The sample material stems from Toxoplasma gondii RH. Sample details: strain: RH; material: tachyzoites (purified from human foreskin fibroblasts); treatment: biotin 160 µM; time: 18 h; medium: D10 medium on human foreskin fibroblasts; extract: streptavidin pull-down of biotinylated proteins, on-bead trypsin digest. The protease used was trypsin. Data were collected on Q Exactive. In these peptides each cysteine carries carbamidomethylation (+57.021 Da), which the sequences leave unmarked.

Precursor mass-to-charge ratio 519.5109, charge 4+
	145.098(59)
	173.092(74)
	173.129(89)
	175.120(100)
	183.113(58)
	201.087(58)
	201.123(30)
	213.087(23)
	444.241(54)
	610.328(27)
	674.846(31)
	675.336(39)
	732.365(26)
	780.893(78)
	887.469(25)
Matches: {"VTAENPDEGFKPTSGRVDR": 0.90}
Chemical formula: C87H139N27O32 | Calculated monoisotopic mass: 2074.0079 Da | Error: +3.2 ppm | Matched intensity: 95% | Measured neutral mass: 2074.014 Da | Residues the ladder does not order: V1-T2, A3-N5, G9-K11, P12-D18
Annotated peaks: [(175.120, "y1"), (887.469, "y8"), (444.241, "y8^2"), (610.328, "y11^2"), (674.846, "y12^2"), (732.365, "y13^2"), (780.893, "y14^2"), (201.123, "b2"), (183.113, "b2-H2O"), (173.129, "a2"), (145.098, "int TA-CO"), (173.092, "int TA"), (201.087, "int AE"), (213.087, "int PD")]